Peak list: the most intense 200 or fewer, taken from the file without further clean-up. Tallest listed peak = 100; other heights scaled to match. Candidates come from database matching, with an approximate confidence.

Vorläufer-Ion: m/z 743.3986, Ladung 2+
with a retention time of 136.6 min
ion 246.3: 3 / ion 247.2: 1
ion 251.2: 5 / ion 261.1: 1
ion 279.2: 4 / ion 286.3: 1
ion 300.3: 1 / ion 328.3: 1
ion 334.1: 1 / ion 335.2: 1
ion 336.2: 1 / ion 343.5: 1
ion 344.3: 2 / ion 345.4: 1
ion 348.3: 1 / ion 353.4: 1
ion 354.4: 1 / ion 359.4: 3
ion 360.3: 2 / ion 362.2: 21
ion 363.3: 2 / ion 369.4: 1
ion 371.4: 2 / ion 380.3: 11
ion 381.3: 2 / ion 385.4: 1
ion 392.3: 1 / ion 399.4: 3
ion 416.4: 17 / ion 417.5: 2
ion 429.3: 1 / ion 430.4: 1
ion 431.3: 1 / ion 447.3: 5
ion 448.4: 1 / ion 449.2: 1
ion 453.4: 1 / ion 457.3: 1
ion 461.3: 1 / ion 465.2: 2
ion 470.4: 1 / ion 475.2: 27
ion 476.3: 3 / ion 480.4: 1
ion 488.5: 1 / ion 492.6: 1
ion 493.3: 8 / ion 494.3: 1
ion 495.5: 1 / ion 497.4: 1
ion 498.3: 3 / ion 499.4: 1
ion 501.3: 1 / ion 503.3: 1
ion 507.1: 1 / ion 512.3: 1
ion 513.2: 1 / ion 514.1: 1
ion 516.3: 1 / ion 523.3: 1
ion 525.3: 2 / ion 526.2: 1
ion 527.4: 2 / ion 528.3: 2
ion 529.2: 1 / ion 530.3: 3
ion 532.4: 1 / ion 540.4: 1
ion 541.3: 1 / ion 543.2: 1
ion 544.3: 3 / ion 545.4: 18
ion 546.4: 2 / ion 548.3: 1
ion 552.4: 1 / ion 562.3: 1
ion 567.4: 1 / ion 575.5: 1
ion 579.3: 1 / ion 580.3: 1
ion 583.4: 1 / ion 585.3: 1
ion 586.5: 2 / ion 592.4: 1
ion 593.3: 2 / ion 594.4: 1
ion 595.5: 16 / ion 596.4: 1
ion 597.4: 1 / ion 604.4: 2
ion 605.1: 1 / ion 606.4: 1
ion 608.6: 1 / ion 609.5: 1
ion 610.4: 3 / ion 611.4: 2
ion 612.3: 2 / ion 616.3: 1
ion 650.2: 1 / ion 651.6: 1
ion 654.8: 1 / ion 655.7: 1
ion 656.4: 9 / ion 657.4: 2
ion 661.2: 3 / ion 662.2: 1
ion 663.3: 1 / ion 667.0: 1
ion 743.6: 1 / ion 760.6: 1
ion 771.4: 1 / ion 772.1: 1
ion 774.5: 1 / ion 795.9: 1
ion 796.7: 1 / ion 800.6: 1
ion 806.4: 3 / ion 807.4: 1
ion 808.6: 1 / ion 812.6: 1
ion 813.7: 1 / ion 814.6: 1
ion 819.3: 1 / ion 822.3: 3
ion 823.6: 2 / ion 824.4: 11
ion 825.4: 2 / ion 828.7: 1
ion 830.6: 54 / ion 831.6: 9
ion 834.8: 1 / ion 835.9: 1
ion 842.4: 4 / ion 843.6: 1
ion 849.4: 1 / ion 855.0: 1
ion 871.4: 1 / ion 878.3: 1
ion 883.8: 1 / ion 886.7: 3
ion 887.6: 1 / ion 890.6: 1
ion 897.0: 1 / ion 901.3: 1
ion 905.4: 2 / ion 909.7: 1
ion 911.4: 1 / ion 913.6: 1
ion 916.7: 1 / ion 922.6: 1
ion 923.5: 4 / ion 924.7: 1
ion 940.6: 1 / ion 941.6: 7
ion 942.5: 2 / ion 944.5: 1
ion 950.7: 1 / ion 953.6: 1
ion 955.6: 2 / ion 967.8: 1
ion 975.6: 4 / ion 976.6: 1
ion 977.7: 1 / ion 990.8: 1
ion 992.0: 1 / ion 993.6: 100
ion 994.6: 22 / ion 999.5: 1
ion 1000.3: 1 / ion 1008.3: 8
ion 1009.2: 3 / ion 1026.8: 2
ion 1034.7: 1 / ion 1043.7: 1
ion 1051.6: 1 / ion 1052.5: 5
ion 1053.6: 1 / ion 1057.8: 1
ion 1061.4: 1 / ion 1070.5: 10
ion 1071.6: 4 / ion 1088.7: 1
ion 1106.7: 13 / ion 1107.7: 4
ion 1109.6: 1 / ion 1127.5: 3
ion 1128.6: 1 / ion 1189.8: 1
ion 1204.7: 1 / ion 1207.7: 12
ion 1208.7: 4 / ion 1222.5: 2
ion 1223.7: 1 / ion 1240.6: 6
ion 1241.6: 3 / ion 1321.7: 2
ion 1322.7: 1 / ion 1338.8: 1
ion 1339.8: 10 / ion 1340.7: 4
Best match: DYTIYSVVEGLVK
Probability: 0.99
Chemical formula: C69H108N14O22
Calculated monoisotopic mass: 1484.7763 Da
Precursor mass error: +4.3 ppm
Bonds covered: 10 of 12
Protein match: Large ribosomal subunit protein bL27 (rpmA, Q6MGS4)
Position in protein: 56-68
Protein's organism: Bdellovibrio bacteriovorus
Observed mass: 1484.783 Da
Ion assignments: 246.3 = y2, 251.2 = a2, 279.2 = b2, 359.4 = y3, 362.2 = b3-H2O, 363.3 = b3-H2O M+1, 380.3 = b3, 381.3 = b3 M+1, 399.4 = y4-NH3, 416.4 = y4, 417.5 = y4 M+1, 475.2 = b4-H2O, 493.3 = b4, 494.3 = b4 M+1, 545.4 = y5, 546.4 = y5 M+1, 595.5 = y11-H2O^2, 656.4 = b5, 657.4 = b5 M+1, 824.4 = b7-H2O, 825.4 = b7-H2O M+1, 830.6 = y8, 831.6 = y8 M+1, 842.4 = b7, 843.6 = b7 M+1, 923.5 = b8-H2O, 924.7 = b8-H2O M+1, 941.6 = b8, 942.5 = b8 M+1, 975.6 = y9-H2O, 976.6 = y9-H2O M+1, 993.6 = y9, 994.6 = y9 M+1, 1052.5 = b9-H2O, 1053.6 = b9-H2O M+1, 1070.5 = b9, 1071.6 = b9 M+1, 1106.7 = y10, 1107.7 = y10 M+1, 1127.5 = b10, 1128.6 = b10 M+1, 1207.7 = y11, 1208.7 = y11 M+1, 1240.6 = b11, 1241.6 = b11 M+1, 1339.8 = b12, 1340.7 = b12 M+1

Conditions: Conditions of this sample: organism: Bdellovibrio bacteriovorus; material: cells; extract: sucrose gradient top fraction (soluble cytosolic proteins); method: LTQ Orbitrap Velos, CID, 120 min stepped gradient. Proteins were proteolysed with trypsin. Fragmentation used: CID. Fragment masses are of low resolution, good to about 0.5 m/z.